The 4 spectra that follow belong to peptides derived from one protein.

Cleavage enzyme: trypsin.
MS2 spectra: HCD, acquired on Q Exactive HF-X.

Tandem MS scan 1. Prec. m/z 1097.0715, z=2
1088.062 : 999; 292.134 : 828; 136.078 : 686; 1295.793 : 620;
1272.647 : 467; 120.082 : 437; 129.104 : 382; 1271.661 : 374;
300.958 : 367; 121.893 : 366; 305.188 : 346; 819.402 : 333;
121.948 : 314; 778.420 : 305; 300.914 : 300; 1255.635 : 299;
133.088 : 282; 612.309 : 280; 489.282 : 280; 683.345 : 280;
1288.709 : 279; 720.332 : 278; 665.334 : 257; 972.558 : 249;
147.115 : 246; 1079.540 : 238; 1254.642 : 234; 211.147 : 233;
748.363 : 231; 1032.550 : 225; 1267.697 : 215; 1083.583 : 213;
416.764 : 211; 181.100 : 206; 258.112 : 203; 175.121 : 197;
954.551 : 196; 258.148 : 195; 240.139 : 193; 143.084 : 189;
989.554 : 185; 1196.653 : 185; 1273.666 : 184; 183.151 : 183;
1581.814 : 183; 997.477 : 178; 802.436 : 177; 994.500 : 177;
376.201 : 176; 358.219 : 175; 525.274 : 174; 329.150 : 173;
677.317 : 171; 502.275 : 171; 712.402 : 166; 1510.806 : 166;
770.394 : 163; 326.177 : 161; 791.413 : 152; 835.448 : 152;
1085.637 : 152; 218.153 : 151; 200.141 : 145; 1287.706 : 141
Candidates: {"ERLEAILEELANEASGYSAK": "98%"}
Marked peaks:
129.104  y1-H2O
136.078  imm. Y
147.115  y1
200.141  y2-H2O
218.153  y2
305.188  y3
525.274  y5
612.309  y6
665.334  y7-H2O
683.345  y7
712.402  b6
791.413  b14++
954.551  b8
997.477  y10
1032.550  y19++
1083.583  b9
1088.062  prec-H2O++
1196.653  b10
1267.697  b11
1510.806  b13
1581.814  b14

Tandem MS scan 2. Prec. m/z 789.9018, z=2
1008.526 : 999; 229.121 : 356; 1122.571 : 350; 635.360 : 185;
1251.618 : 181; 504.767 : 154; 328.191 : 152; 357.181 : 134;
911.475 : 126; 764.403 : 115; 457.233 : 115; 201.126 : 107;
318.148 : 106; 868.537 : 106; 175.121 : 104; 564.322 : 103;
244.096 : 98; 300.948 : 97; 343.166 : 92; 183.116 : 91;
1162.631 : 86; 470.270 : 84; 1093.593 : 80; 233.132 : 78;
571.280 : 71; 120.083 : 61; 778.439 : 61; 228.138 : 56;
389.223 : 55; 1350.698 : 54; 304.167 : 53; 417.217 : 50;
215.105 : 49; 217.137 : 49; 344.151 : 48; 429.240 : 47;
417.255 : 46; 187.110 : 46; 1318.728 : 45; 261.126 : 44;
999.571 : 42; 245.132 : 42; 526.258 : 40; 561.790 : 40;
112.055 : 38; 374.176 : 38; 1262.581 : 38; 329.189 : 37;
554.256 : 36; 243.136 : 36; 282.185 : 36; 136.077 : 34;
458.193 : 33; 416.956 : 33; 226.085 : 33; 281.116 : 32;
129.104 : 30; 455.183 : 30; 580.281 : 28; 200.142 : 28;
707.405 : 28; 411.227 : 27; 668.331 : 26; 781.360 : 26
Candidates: {"LDVENPFEAFLER": "99%"}
Marked peaks:
120.083  imm. F
175.121  y1
187.110  internal DV-CO
201.126  a2
215.105  internal DV
217.137  internal PF-CO
226.085  internal EN-H2O
229.121  b2
243.136  internal LE
244.096  internal EN
245.132  internal PF
304.167  y2
328.191  b3
343.166  internal VEN
344.151  internal DVE
374.176  internal PFE
417.255  y3
429.240  a4
457.233  b4
458.193  internal DVEN
504.767  y8++
554.256  b5-NH3
561.790  y9++
564.322  y4
571.280  b5
635.360  y5
668.331  b6
764.403  y6
911.475  y7
1008.526  y8
1122.571  y9
1251.618  y10
1350.698  y11

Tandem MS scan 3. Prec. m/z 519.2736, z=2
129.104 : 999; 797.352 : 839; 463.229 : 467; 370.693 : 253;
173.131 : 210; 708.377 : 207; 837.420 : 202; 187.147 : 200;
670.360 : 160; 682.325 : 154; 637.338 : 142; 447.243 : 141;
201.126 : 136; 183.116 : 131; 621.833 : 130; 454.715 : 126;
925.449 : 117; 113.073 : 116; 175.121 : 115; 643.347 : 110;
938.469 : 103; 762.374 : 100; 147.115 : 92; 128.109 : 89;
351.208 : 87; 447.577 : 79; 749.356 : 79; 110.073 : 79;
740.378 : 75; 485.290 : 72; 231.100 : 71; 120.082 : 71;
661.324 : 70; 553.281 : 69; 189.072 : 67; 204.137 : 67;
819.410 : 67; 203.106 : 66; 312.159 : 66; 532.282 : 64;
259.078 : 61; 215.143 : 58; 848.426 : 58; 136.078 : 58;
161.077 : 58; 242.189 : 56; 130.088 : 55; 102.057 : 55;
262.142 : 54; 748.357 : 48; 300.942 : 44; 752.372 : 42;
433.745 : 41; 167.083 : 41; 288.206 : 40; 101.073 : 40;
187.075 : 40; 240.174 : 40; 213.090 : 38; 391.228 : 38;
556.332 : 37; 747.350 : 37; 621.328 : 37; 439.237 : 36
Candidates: {"VTEAGTQFGK": "99%"}
Marked peaks:
101.073  imm. Q
102.057  imm. E
120.082  imm. F
129.104  y1-H2O
130.088  y1-NH3
147.115  y1
173.131  a2
183.116  b2-H2O
201.126  b2
204.137  y2
312.159  b3-H2O
351.208  y3
637.338  y6
708.377  y7
819.410  y8-H2O
837.420  y8
938.469  y9

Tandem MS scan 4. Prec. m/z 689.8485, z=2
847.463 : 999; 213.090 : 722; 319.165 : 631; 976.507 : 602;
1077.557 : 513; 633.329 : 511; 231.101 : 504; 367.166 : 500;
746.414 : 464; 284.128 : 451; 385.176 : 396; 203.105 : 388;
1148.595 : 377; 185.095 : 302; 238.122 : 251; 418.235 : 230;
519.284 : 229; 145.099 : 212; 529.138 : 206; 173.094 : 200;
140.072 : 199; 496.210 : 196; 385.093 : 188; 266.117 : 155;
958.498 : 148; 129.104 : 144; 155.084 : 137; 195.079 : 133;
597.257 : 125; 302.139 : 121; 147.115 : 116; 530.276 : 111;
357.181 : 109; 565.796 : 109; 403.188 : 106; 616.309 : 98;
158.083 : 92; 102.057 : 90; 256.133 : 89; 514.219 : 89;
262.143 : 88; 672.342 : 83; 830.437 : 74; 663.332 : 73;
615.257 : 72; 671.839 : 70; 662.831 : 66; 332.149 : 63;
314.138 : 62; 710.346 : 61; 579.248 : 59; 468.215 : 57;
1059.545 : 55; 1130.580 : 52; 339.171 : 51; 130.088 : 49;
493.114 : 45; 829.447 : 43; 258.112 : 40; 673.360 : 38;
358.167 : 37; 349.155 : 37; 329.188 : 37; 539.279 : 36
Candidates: {"ETATETLNTVGDK": "99%"}
Marked peaks:
102.057  a1
129.104  y1-H2O
130.088  y1-NH3
145.099  internal TA-CO
147.115  y1
155.084  internal TA-H2O
173.094  internal TA
203.105  a2
213.090  b2-H2O
231.101  b2
262.143  y2
284.128  b3-H2O
302.139  b3
314.138  internal TET-H2O
319.165  y3
329.188  internal TLN
332.149  internal TET
385.176  b4-H2O
403.188  b4
418.235  y4
514.219  b5-H2O
519.284  y5
530.276  y10-H2O++
539.279  y10++
565.796  y11-H2O++
633.329  y6
746.414  y7
829.447  y8-H2O
830.437  y8-NH3
847.463  y8
958.498  y9-H2O
976.507  y9
1059.545  y10-H2O
1077.557  y10
1130.580  y11-H2O
1148.595  y11

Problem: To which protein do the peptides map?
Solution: Daptomycin-sensing surface protein LiaX (liaX, A0AAW9JQL8, Carnobacterium maltaromaticum).

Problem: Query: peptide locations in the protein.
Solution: ERLEAILEELANEASGYSAK (93-112), ETATETLNTVGDK (209-221), VTEAGTQFGK (222-231), LDVENPFEAFLER (306-318).

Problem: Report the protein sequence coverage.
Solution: They cover 11% of the protein, 56 of its 528 residues.